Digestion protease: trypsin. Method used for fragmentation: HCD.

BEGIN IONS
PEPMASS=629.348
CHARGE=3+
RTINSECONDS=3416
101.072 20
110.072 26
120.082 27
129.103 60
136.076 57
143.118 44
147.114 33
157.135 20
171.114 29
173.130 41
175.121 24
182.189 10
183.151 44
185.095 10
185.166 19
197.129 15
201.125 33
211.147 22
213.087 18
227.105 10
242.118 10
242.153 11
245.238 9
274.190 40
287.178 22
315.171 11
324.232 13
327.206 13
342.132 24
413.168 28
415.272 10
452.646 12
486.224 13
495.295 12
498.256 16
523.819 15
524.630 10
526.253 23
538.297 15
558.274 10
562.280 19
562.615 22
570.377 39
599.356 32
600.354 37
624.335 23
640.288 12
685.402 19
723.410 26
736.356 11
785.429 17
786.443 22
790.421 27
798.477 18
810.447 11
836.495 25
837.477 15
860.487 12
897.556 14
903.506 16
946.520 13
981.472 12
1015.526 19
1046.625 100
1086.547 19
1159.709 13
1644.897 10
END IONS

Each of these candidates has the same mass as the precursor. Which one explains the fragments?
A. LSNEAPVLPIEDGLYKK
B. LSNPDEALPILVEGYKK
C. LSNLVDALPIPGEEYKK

Pick B, LSNPDEALPILVEGYKK.

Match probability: 99%
Fragment matches:
m/z 129.103: y1-H2O
m/z 136.076: immonium Y
m/z 147.114: y1
m/z 173.130: a2
m/z 201.125: b2
m/z 287.178: a3
m/z 315.171: b3
m/z 324.232: internal-LPI
m/z 342.132: internal-PDE
m/z 413.168: internal-PDEA
m/z 495.295: y4
m/z 523.819: y9^2
m/z 524.630: y14^3
m/z 526.253: internal-PDEAL
m/z 624.335: y5
m/z 723.410: y6
m/z 786.443: y14^2
m/z 836.495: y7
m/z 1046.625: y9
m/z 1159.709: y10